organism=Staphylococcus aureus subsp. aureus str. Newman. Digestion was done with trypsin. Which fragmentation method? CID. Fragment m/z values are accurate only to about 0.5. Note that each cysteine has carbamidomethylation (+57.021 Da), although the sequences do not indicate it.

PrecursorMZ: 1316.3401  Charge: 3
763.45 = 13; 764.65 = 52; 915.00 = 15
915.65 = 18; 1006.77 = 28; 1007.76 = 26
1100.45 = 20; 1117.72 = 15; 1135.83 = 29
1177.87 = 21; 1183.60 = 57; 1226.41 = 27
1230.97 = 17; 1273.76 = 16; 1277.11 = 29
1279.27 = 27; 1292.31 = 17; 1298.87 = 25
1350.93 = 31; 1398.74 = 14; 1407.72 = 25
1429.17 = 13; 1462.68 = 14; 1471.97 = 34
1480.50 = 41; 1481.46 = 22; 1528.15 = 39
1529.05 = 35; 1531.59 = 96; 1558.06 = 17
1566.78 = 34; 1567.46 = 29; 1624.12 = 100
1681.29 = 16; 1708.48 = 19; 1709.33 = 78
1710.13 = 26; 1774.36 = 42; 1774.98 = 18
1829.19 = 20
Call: LSSIMGLNATFIFTHDSIAVGEDGPTHEPIEQLAGLR[+10.0083] 0.90
Modifications: a heavy SILAC label on R37 | Elemental formula: C168[13C]6H274N42[15N]4O56S | Calculated monoisotopic mass: 3945.9810 Da | Cleavages seen: 10 of 36 | Protein: Transketolase (tkt, P66962) | Stretches of unproven order: L1-I4, G6-N8, A9-T10, F11-F13, H15-D16, S17-V20, G21-D23, G24-E28, P29-R37
What each peak is:
764.65  y14^2
1774.36  y33^2
1480.50  y27^2
1528.15  y14
1529.05  y14 13C
1566.78  y29^2
1567.46  b30-H2O^2
1277.11  y24^2
1135.83  y10 or b11
1006.77  y9
1226.41  y23^2
1829.19  y17
1100.45  y21^2
1708.48  y32^2
1117.72  b11-H2O or y10-H2O